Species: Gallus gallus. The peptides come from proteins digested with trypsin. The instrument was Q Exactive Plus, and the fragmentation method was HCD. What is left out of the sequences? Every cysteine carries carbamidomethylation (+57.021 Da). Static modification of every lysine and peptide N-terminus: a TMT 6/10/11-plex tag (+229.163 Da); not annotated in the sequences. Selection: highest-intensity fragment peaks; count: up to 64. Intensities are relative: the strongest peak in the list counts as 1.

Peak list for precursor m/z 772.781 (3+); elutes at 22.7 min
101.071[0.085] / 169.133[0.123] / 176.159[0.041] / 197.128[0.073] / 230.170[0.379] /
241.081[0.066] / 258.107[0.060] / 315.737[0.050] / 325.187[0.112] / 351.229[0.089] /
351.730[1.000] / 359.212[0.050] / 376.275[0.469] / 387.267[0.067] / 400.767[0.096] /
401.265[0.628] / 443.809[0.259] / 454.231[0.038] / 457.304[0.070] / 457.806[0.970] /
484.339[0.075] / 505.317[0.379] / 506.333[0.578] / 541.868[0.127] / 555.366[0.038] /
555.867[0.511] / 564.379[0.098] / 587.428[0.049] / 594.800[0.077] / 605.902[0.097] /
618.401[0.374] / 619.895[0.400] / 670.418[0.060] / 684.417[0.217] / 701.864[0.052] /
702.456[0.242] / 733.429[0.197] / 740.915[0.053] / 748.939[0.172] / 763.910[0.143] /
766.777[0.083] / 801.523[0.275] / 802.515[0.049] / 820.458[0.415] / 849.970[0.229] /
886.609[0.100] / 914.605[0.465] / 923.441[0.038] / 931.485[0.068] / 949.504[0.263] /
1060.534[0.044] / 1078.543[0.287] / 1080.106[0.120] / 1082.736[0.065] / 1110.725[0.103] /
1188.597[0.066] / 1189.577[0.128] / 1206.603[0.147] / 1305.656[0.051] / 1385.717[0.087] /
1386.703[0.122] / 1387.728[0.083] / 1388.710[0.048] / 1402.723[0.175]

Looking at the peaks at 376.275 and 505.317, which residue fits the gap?
The interval measures 129.042 and matches glutamate (E), residue mass 129.043.

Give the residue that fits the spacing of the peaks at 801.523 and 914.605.
Peak-to-peak difference 113.082; matches leucine or isoleucine (L/I), residue mass 113.084.

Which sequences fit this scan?
KDVLPVQEESDLEK
Confidence: 99%

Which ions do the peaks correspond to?
mz,ion
376.275,y1
505.317,y2
618.401,y3
733.429,y4
820.458,y5
949.504,y6
1078.543,y7
1206.603,y8
1402.723,y10
701.864,y10^2
587.428,b1
702.456,b2
351.730,b2^2
801.523,b3
401.265,b3^2
914.605,b4
457.806,b4^2
506.333,b5^2
1110.725,b6
555.867,b6^2
619.895,b7^2
684.417,b8^2
748.939,b9^2
849.970,b11^2
931.485,y6-H2O
1060.534,y7-H2O
1188.597,y8-H2O
1189.577,y8-NH3
594.800,y8-H2O^2
886.609,a4
1082.736,a6
766.777,p-H2O^3
169.133,PV-CO internal
197.128,PV internal
258.107,QE internal
325.187,PVQ internal
454.231,PVQE internal
101.071,imm(Q)
230.170,intact tag